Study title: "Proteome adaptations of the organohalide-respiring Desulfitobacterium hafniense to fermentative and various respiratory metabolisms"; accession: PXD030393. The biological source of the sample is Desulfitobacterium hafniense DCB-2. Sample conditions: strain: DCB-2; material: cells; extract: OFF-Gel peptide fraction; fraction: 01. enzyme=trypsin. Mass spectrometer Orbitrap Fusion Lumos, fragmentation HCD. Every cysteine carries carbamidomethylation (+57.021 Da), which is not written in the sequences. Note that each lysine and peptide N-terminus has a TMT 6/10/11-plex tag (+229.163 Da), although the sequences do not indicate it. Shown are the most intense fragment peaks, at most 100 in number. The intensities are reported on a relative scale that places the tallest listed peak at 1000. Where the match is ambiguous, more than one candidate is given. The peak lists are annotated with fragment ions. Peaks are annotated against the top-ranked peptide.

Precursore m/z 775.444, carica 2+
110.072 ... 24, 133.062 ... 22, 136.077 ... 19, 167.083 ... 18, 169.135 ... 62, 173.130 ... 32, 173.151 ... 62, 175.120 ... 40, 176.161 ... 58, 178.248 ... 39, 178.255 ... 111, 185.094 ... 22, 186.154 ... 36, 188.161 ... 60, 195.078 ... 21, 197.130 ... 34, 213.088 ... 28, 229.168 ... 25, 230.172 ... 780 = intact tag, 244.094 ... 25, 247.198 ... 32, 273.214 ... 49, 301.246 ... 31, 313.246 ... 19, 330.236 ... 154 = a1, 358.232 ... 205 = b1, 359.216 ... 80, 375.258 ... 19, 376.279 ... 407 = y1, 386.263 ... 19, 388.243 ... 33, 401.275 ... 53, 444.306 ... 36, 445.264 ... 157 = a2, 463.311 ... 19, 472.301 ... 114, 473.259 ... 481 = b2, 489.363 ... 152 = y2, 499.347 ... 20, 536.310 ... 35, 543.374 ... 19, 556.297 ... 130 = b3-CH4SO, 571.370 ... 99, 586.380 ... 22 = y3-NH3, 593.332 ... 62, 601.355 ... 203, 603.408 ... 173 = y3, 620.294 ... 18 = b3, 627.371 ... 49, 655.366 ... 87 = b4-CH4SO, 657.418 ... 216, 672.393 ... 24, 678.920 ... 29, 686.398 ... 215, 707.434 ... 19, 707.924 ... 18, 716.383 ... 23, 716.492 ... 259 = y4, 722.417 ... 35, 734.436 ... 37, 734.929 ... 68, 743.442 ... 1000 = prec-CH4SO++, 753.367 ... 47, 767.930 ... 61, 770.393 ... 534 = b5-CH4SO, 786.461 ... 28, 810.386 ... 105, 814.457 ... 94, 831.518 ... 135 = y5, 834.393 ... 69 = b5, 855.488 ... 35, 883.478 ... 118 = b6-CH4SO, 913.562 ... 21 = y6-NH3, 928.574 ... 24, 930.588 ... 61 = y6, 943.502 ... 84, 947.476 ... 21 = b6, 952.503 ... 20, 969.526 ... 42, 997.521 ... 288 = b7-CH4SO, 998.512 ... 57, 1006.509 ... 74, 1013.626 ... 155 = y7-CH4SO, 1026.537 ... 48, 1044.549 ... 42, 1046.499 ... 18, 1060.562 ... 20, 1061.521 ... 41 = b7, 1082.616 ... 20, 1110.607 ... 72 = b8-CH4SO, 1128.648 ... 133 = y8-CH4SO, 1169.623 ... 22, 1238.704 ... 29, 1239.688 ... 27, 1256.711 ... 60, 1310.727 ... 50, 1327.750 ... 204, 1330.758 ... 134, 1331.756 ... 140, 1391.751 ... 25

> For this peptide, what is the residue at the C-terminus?
Lysine (K)

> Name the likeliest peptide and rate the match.
QDM(ox)VDLNIK (secure, 99%)
Likely co-fragmented peptide: ELVDQETVSSPVGCGCK, charge 3, m/z 775.07; its peaks: b2 472.301, y2 536.310, b3 571.370, y3 593.332, b4 686.398, y4 753.367, y5 810.386, b5 814.457, b6 943.502, y7 1006.509, b7 1044.549